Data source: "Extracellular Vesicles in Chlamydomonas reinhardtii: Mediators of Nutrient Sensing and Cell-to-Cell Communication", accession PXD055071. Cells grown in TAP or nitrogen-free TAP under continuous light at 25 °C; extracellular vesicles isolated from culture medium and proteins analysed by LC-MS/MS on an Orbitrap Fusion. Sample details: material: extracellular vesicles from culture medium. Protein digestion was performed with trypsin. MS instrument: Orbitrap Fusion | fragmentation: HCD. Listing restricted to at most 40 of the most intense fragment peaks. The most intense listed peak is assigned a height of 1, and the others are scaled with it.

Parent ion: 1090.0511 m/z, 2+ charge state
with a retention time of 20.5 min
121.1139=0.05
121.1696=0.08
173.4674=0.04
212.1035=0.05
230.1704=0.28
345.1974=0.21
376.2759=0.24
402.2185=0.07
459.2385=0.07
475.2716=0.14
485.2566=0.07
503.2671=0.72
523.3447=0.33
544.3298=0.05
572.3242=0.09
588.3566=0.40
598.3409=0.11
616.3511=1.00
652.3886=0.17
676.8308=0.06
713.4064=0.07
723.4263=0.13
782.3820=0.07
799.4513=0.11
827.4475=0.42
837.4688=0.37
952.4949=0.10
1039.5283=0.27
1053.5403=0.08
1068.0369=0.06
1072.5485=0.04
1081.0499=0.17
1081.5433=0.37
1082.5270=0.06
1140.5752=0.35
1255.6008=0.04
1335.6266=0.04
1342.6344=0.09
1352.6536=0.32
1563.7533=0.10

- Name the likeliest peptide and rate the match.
  #1 [+229.1629]-DGTLPNPDSTDNAEFK[+229.1629] [99%]

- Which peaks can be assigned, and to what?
  - 212.1035: int PN
- 230.1704: whole tag
- 345.1974: b1
- 376.2759: y1
- 402.2185: b2
- 475.2716: a3
- 485.2566: b3-H2O
- 503.2671: b3
- 523.3447: y2
- 588.3566: a4
- 598.3409: b4-H2O
- 616.3511: b4
- 652.3886: y3
- 676.8308: y10(2+)
- 713.4064: b5
- 723.4263: y4
- 782.3820: y12(2+)
- 799.4513: a6
- 827.4475: b6
- 837.4688: y5
- 952.4949: y6
- 1039.5283: b8
- 1053.5403: y7
- 1081.0499: p-H2O(2+)
- 1081.5433: p-NH3(2+)
- 1140.5752: y8
- 1255.6008: y9
- 1335.6266: y10-NH3
- 1342.6344: b11
- 1352.6536: y10
- 1563.7533: y12

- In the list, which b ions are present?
  b1, b2, b3, b4, b5, b6, b8 and b11.